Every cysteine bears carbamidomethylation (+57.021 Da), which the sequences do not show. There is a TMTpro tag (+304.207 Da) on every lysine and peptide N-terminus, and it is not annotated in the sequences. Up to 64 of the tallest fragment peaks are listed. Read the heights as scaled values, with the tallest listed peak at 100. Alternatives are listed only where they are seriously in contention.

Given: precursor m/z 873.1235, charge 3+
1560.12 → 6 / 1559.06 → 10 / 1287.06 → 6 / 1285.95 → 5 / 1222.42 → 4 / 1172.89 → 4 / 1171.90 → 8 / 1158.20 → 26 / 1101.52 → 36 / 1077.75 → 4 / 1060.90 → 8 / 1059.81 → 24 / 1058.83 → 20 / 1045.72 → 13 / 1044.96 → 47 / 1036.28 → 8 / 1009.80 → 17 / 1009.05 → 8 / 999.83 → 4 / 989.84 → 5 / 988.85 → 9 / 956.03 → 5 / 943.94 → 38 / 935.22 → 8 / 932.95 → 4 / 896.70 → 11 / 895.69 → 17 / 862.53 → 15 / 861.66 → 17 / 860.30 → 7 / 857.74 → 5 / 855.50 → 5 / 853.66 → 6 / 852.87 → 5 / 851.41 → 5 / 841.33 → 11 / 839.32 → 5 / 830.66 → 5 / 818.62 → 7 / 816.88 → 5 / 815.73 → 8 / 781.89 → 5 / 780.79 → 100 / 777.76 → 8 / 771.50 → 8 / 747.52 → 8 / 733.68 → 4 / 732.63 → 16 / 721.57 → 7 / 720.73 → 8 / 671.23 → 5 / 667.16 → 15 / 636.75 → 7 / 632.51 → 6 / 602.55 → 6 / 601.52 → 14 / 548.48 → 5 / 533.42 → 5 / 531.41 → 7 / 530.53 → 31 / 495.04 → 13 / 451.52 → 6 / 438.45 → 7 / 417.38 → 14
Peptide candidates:
#1 DIVDAGLAGDTNLYYMALIER (confidence 99%)
Explained intensity: 66%; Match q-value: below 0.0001; Neutral mass: 2616.349 Da; Stretches of unproven order: D1-I2, G6-L7, G9-T11, I19-E20
Explained peaks: 417.38 y3, 495.04 b7^2+, 530.53 y4, 531.41 y4 iso1, 533.42 b2, 601.52 y5, 602.55 y5 iso1, 632.51 b3, 667.16 b11^2+, 732.63 y6, 733.68 y6 iso1, 747.52 b4, 780.79 b13^2+, 815.73 y14^2+, 818.62 b5, 857.74 b6-18, 895.69 y7, 896.70 y7 iso1, 943.94 b15^2+, 988.85 b7, 989.84 b7 iso1, 1044.96 b17^2+, 1058.83 y8, 1059.81 b8, 1060.90 b8 iso1, 1101.52 b18^2+, 1171.90 y9, 1172.89 y9 iso1, 1222.42 b20^2+, 1285.95 y10, 1559.06 y13

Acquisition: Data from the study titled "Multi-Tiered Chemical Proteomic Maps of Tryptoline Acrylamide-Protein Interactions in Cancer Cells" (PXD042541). Organism(s): Homo sapiens. Recorded for this sample: strain: Ramos; material: cells. For digestion, trypsin was used. The fragments were produced by CID. Fragments were measured at unit resolution, so match them within 0.5 m/z.